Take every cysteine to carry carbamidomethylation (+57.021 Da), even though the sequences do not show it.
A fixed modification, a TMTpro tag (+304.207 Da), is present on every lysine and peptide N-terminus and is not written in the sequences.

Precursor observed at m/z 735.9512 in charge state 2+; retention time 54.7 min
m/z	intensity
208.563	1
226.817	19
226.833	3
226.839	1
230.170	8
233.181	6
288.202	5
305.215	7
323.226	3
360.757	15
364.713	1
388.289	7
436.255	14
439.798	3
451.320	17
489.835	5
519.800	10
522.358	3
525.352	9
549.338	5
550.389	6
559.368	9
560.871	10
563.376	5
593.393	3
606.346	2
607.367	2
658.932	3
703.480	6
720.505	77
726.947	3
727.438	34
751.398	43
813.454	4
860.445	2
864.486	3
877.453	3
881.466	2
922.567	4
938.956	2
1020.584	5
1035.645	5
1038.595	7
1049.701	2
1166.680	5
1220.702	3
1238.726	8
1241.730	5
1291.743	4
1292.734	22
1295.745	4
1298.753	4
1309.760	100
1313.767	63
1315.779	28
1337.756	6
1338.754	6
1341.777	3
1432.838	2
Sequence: MISDIRK, 95%
Modified residues: only the fixed ones; Elemental formula: C52[13C]14H117N13[15N]4O17S; Backbone bonds with an ion: 5 of 6; Order taken from the database: S3-D4
Assignments:
ion	m/z
y1	451.320
y3	720.505
y5	922.567
y6	1035.645
b1	436.255
b2	549.338
b4	751.398
b5	864.486
b6	1020.584
y3-17	703.480
prec-18^2	726.947
prec-17^2	727.438
whole tag	305.215

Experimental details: The peptides come from proteins digested with trypsin. For these measurements the instrument was Orbitrap Fusion Lumos.